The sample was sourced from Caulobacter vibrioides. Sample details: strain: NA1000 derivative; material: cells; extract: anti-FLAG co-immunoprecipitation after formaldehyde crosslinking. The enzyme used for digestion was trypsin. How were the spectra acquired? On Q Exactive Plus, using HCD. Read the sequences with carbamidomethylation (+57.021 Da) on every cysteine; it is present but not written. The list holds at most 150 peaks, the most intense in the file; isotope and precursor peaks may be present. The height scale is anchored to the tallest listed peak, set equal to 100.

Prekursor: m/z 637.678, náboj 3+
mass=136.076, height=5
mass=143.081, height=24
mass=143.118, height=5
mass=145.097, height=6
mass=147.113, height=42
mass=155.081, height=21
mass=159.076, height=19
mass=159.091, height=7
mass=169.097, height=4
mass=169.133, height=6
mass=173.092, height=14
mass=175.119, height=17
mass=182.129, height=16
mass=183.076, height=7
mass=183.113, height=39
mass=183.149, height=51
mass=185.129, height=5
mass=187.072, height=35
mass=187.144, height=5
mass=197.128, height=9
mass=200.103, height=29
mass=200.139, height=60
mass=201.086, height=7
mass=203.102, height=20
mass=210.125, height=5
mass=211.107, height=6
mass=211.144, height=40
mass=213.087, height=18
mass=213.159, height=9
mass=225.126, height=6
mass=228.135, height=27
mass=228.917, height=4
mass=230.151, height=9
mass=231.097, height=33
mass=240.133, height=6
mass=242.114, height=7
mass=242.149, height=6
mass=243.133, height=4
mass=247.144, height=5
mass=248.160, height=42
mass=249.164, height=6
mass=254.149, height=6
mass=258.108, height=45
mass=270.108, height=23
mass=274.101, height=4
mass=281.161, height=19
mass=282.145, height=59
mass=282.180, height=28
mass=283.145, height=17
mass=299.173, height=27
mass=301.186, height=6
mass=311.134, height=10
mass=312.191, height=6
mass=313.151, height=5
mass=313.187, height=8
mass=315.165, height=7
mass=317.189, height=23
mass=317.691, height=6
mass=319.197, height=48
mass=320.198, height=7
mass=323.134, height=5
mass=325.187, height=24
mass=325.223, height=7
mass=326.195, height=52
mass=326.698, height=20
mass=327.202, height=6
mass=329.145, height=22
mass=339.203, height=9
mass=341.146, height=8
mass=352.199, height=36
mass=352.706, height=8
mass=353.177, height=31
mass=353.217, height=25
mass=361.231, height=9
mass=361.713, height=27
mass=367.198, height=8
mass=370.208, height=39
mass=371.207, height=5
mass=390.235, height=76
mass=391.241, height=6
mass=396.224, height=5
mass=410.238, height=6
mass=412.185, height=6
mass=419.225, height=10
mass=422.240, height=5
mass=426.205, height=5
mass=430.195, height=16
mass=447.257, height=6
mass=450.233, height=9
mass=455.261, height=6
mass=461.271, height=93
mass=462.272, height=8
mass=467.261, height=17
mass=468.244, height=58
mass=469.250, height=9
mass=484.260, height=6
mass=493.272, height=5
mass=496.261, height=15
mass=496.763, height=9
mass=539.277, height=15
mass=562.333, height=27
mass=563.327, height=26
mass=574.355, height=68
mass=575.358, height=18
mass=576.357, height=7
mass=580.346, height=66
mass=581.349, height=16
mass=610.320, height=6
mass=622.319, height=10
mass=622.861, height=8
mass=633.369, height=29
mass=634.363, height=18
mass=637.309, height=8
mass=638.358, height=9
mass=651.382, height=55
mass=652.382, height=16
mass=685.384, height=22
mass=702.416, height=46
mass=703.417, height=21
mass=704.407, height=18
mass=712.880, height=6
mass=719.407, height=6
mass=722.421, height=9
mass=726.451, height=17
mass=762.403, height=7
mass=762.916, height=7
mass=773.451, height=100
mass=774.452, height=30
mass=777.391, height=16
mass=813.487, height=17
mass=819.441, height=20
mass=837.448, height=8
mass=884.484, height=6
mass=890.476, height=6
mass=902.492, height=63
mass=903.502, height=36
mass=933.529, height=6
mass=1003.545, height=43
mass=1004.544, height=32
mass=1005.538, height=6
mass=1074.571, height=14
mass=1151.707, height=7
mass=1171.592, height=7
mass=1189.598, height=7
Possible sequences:
#1 QVAAPLAADATEAQIAAATK (prob. 0.99)
Modifications: none | Calculated mass: 1910.0109 Da | Share of listed intensity explained: 77% | Bond coverage: 18 of 19 | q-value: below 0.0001 | From protein: Parvulin-like PPIase (CCNA_01759, A0A0H3C8Y4) | Taxon: Caulobacter vibrioides | Stretches of unproven order: Q1-V2
Labelled peaks: AA internal 143.081, AT-28 internal 145.097, y1 147.113, AT-18 internal 155.081, AD-28 internal 159.076, AP internal 169.097, AT internal 173.092, EA-18 internal 183.076, PL-28 internal 183.149, LA internal 185.129, AD internal 187.072, AQ internal 200.103, a2 200.139, EA internal 201.086, TE-28 internal 203.102, b2-18 210.125, b2-17 211.107, PL internal 211.144, TE-18 internal 213.087, b2 228.135, y2-18 230.151, TE internal 231.097, AAP internal 240.133, QI internal 242.149, y2 248.160, y2 iso1 249.164, AAD internal 258.108, b3-18 281.161, b3-17 282.145, APL internal 282.180, b3 299.173, y3-18 301.186, EAQ-18 internal 311.134, AQI internal 313.187, AAAT internal 315.165, y3 319.197, y3 iso1 320.198, IAAA internal 327.202, EAQ internal 329.145, VAAP internal 339.203, b4-18 352.199, b4-17 353.177, AAPL internal 353.217, b4 370.208, y4 390.235, y4 iso1 391.241, TEAQ internal 430.195, b5-17 450.233, y5 461.271, y5 iso1 462.272, b5 467.261, PLAAD internal 468.244, PLAAD internal iso1 469.250, y10-18^2 493.272, b6-18 562.333, y6 574.355, y6 iso1 575.358, y6 iso2 576.357, b6 580.346, b6 iso1 581.349, y13-17^2 622.319, b7-18 633.369, b7-17 634.363, b7 651.382, b7 iso1 652.382, y7-17 685.384, y7 702.416, y7 iso1 703.417, b8-18 704.407, b8 722.421, y16-18^2 762.403, y8 773.451, y8 iso1 774.452, b9-18 819.441, b9 837.448, y9-18 884.484, b10-18 890.476, y9 902.492, y9 iso1 903.502, y10 1003.545, y10 iso1 1004.544, y11 1074.571, y12-18 1171.592, y12 1189.598